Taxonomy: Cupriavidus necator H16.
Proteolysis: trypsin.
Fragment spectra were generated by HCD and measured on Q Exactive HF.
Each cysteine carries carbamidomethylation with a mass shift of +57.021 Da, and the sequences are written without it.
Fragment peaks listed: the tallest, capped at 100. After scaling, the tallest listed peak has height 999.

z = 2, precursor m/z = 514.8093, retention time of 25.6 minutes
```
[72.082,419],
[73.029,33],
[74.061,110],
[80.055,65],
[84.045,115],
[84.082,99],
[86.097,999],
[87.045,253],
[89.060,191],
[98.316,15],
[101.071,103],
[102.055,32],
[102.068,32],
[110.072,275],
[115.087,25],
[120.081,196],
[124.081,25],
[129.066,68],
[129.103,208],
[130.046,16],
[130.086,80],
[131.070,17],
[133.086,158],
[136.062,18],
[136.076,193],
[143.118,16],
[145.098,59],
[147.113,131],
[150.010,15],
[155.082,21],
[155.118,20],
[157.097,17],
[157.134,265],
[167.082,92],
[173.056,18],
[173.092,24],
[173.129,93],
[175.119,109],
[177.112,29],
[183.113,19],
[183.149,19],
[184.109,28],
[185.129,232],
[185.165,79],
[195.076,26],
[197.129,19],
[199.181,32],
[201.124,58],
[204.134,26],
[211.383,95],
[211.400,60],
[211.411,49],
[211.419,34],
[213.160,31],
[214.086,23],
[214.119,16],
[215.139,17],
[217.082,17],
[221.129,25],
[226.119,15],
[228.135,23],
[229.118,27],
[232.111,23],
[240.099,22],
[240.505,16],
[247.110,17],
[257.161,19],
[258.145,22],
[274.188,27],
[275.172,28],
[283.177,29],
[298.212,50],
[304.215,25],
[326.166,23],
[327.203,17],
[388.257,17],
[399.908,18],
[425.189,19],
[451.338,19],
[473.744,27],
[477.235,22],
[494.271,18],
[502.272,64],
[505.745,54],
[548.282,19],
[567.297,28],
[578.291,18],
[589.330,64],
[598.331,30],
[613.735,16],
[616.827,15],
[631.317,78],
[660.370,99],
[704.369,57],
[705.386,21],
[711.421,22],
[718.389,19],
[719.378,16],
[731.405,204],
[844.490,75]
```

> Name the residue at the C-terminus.
Lysine [K].

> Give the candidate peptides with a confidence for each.
AIIAAGSQAVK (confidence 98%)

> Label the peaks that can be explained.
- 72.082: Imm-V
- 84.045: Imm-Q-NH3
- 84.082: Imm-K-NH3
- 86.097: Imm-L/I
- 101.071: Imm-Q
- 129.103: y1-H2O
- 130.086: y1-NH3
- 147.113: y1
- 157.134: a2
- 185.129: b2
- 258.145: y5-NH3++
- 298.212: b3
- 589.330: y6
- 660.370: y7
- 731.405: y8
- 844.490: y9

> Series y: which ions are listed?
y1, y6, y7, y8 and y9.

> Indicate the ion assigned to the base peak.
That peak, m/z 86.097, is Imm-L/I: the immonium ion of leucine or isoleucine.

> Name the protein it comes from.
Dihydrolipoyl dehydrogenase (pdhL, Q0KBV8), residues 263 to 273.